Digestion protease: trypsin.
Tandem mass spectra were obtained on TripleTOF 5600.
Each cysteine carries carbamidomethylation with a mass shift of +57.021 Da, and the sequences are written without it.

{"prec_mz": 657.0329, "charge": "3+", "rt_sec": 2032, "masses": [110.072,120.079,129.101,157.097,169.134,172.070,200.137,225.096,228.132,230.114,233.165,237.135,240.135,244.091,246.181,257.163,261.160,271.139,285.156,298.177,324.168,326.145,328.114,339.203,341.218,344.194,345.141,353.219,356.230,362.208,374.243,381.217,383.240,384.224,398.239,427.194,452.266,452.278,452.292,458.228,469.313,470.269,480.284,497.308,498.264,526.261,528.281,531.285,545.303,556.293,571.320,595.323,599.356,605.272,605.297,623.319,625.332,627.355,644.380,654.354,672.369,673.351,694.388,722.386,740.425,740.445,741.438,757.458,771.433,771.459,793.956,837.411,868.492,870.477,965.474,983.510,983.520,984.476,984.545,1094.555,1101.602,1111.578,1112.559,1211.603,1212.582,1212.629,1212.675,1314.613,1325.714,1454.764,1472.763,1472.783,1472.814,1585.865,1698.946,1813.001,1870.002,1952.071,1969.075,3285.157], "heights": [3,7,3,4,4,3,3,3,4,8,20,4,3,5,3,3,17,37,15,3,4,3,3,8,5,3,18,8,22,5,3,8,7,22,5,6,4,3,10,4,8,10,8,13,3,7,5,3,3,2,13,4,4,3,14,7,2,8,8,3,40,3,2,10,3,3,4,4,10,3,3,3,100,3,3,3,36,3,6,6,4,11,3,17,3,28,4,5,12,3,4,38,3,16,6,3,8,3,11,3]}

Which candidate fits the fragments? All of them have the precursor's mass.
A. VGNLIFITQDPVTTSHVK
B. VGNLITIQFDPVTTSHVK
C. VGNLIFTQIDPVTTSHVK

Answer: A
Series b and y, matched ions: 24 for A, 18 for B and 20 for C.

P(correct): 99%
Ions assigned: 246.181 is y_2; 383.240 is y_3; 470.269 is y_4; 571.320 is y_5; 672.369 is y_6; 771.433 is y_7; 868.492 is y_8; 983.520 is y_9; 1111.578 is y_10; 556.293 is y_10(2+); 1212.629 is y_11; 1325.714 is y_12; 1472.783 is y_13; 1585.865 is y_14; 1698.946 is y_15; 1813.001 is y_16; 1870.002 is y_17; 157.097 is b_2; 271.139 is b_3; 384.224 is b_4; 497.308 is b_5; 644.380 is b_6; 757.458 is b_7; 1101.602 is b_10; 452.266 is y_4-H2O; 654.354 is y_6-H2O; 1094.555 is y_10-NH3; 1454.764 is y_13-H2O; 480.284 is b_5-NH3; 627.355 is b_6-NH3; 740.425 is b_7-NH3; 129.101 is a_2; 356.230 is a_4; 469.313 is a_5; 1969.075 is p; 172.070 is GN internal; 225.096 is SH internal; 230.114 is TQ internal; 233.165 is IF-CO internal; 237.135 is HV internal; 244.091 is QD internal; 261.160 is IF internal; 285.156 is GNL internal; 298.177 is PVT internal; 324.168 is SHV internal; 326.145 is TSH internal; 341.218 is NLI internal; 345.141 is TQD internal; 362.208 is FIT internal; 374.243 is LIF internal; 398.239 is GNLI internal; 427.194 is TTSH internal; 458.228 is ITQD internal; 623.319 is PVTTSH internal; 110.072 is imm. H; 120.079 is imm. F